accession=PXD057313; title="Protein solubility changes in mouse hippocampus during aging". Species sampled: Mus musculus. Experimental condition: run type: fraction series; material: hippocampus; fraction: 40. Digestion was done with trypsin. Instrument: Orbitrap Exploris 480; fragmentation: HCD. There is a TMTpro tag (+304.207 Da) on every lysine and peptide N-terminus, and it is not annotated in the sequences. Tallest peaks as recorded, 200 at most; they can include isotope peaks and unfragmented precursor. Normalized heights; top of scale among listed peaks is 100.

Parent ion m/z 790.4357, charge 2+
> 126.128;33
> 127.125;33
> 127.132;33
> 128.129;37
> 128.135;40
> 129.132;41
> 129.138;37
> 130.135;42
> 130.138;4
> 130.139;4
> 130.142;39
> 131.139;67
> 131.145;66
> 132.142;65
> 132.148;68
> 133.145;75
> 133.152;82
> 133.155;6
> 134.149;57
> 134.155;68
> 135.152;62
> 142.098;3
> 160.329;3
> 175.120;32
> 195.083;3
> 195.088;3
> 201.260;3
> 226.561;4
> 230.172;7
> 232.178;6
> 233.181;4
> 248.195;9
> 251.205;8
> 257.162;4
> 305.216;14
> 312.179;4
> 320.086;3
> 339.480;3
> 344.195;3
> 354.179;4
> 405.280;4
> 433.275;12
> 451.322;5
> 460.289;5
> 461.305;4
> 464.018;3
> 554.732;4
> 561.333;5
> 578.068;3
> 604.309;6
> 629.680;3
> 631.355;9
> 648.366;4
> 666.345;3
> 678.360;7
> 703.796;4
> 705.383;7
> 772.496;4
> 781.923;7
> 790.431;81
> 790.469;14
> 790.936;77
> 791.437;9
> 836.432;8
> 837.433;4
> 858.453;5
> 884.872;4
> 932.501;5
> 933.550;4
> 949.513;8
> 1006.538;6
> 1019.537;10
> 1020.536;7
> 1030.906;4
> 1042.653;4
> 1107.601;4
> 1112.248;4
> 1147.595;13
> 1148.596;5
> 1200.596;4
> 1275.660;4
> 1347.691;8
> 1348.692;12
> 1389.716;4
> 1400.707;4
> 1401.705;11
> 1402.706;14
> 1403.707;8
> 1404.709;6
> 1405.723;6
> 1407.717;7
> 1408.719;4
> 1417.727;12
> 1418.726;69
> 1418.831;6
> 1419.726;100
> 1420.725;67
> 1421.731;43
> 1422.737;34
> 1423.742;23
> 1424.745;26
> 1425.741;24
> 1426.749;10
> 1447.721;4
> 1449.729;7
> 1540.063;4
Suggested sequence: QQSGMLGNSVVR
Reliability: secure
Alternatives: none
Formula: C59[13C]7H115N19[15N]2O21S
Theoretical neutral mass: 1578.8473 Da
Cleavages seen: 9 of 11
Protein match: Dedicator of cytokinesis protein 9 (Dock9, Q8BIK4)
Position in protein: 1289-1300
Assigned peaks:
126.13: reporter
127.13: reporter
127.13: reporter
128.13: reporter
128.14: reporter
129.13: reporter
129.14: reporter
130.14: reporter
130.14: reporter
130.14: reporter
130.14: reporter
131.14: reporter
131.15: reporter
132.14: reporter
132.15: reporter
133.15: reporter
133.15: reporter
133.16: reporter
134.15: reporter
134.16: reporter
135.15: reporter
175.12: y1
257.16: y2-NH3
305.22: intact tag
405.28: a1
433.28: b1
460.29: y4
561.33: b2
631.36: y6
648.37: b3
705.38: b4
781.92: precursor-NH3++
790.43: precursor++
790.94: precursor++ M+1
791.44: precursor++ M+2
836.43: b5
837.43: b5 M+1
858.45: y8-NH3
932.50: y9
949.51: b6
1006.54: b7
1019.54: y10
1020.54: y10 M+1
1147.60: y11
1148.60: y11 M+1